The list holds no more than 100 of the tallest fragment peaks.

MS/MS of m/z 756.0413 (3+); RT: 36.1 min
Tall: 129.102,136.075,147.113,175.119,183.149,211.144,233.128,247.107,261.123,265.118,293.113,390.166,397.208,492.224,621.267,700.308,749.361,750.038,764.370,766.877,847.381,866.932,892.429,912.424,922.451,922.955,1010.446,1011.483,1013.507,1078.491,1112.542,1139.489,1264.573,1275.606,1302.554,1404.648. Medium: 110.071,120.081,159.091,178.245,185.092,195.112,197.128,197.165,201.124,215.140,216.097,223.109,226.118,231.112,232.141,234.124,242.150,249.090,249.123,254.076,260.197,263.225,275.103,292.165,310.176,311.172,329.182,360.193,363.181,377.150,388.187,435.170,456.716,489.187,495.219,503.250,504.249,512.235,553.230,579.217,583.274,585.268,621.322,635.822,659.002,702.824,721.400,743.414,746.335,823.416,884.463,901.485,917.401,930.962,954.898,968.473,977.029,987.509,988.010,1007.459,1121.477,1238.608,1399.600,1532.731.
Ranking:
- EYLQSIKEYTVYKEEMGR (confidence 99%)
Theoretical neutral mass: 2265.0987 Da
Precursor error: +1.5 ppm
Intensity explained: 44%
Cleavages seen: 14 of 17
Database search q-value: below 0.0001
Observed mass: 2265.102 Da
Labelled peaks:
175.12	y1+
232.14	y2+
363.18	y3+
492.22	y4+
621.27	y5+
749.36	y6+
912.42	y7+
456.72	y7++
1112.54	y9+
1275.61	y10+
1404.65	y11+
702.82	y11++
1532.73	y12+
766.88	y12++
866.93	y14++
930.96	y15++
987.51	y16++
293.11	b2+
922.45	y15-NH3++
275.10	b2-H2O+
388.19	b3-H2O+
265.12	a2+
750.04	precursor-H2O+++
201.12	internal SI
216.10	internal QS
242.15	internal LQ
292.17	internal YK
311.17	internal LQS-H2O
329.18	internal LQS
136.08	imm(Y)
922.96	y15-NH3++ isotope
Likely interfering peptide: LPYEYTYADSYK (2+, m/z 756.84): y1+ 147.11, b2+ 211.14, y2+ 310.18, y3+ 397.21, b4+ 503.25, y4+ 512.24, y5+ 583.27, y6+ 746.34, y7+ 847.38, y8+ 1010.45, y9+ 1139.49, y10+ 1302.55, y11+ 1399.60

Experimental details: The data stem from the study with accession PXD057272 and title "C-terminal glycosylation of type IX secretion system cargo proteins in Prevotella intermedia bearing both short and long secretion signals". Sample origin: Prevotella intermedia ATCC 25611 = DSM 20706. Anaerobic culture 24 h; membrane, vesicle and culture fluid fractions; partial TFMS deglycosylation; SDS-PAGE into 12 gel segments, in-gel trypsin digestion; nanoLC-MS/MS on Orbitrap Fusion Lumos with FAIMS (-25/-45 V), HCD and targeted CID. Conditions of this sample: strain: ATCC 25611; medium: brain-heart infusion and tryptic soy broth with hemin, vitamin K and cysteine; time: 24 h growth. Enzymatic digestion was performed using trypsin. Note that the instrument was Orbitrap Fusion Lumos.